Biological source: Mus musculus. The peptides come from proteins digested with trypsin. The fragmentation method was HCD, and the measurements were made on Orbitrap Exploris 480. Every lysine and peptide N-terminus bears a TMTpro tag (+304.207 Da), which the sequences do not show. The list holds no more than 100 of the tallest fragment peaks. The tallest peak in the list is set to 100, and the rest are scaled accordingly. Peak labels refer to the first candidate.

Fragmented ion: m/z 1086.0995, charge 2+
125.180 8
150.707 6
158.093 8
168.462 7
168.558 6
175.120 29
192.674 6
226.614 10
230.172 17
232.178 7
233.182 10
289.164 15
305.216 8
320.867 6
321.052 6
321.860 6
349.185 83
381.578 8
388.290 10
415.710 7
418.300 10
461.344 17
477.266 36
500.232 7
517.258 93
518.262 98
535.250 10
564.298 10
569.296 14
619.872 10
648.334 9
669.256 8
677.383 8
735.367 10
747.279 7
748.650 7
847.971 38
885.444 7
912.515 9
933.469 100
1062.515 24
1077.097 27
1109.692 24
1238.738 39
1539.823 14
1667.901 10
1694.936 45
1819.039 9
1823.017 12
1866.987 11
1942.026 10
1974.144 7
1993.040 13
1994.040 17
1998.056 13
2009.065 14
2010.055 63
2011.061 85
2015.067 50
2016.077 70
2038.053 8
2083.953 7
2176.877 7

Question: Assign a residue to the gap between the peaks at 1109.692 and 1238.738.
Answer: The residue matching the gap of 129.046 is glutamate (E), residue mass 129.043.

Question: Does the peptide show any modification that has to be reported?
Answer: No, there is none to report.

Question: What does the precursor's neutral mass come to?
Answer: Applying (m/z − 1.00728) × 2 yields 2170.184 Da.

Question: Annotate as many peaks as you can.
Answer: {"y1 +R": 175.120, "y3 +SS": 349.185, "y5 +AD": 535.250, "y6 +I": 648.334, "y7 +S": 735.367, "y9 +PT": 933.469, "y10 +E": 1062.515, "y13 +SLK": 1694.936, "y13++": 847.971, "b2 +GD": 477.266, "b3 +S": 564.298, "b4 +L": 677.383, "b5 +K": 1109.692, "b6 +E": 1238.738, "b12": 1823.017, "y1-NH3": 158.093, "parent-H2O++": 1077.097, "whole tag": 305.216}

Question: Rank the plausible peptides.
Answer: GDSLKEPTSIADSSR [very strong, 99%]

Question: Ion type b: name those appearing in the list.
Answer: b2, b3, b4, b5, b6 and b12.

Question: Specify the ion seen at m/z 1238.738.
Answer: m/z 1238.738 is identified as b6, representing the first 6 residues (GDSLKE), charge 1+.

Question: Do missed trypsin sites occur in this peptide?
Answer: Missed cleavage count: 1; located after K5.